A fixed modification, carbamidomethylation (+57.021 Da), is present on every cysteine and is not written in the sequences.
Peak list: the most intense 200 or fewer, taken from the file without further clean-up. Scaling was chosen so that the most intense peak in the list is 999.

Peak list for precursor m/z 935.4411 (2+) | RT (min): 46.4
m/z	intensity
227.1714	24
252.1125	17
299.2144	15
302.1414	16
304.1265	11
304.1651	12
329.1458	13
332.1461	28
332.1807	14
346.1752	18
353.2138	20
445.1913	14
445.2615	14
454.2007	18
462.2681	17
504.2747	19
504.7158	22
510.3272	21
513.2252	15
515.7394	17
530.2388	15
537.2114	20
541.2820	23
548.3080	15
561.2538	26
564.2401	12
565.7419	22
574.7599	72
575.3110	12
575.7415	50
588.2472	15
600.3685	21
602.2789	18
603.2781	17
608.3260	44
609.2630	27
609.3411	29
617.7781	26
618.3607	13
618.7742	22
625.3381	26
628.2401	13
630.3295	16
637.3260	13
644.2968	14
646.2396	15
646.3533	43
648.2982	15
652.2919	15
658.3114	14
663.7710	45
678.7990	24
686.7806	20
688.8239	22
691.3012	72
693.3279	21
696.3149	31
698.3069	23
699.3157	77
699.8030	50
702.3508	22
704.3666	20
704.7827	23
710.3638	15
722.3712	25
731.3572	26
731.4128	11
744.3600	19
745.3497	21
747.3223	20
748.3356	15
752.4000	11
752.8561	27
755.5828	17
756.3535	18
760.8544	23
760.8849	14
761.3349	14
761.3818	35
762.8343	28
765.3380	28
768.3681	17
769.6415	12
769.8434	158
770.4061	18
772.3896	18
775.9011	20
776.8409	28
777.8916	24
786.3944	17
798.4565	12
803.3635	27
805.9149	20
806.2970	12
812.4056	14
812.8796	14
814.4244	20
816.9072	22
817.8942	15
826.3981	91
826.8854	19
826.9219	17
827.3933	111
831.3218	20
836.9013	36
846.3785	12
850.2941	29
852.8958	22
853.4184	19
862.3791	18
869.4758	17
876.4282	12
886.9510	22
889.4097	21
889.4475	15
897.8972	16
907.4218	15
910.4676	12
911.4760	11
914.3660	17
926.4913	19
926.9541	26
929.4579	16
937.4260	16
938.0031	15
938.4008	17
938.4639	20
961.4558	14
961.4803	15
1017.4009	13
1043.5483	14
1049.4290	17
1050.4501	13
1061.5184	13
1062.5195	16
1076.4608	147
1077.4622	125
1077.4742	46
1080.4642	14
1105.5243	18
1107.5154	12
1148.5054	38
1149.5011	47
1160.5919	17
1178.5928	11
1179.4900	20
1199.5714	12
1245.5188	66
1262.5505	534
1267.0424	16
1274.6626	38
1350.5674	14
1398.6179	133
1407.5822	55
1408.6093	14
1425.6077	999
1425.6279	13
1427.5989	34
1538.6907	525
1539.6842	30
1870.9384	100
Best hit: no peptide assigned
Measured neutral mass: 1868.868 Da

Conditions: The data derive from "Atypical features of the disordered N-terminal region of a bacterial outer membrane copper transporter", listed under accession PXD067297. Organism(s): Caulobacter vibrioides NA1000. Proteins were subjected to digestion with trypsin. The mass spectrometer was timsTOF Pro.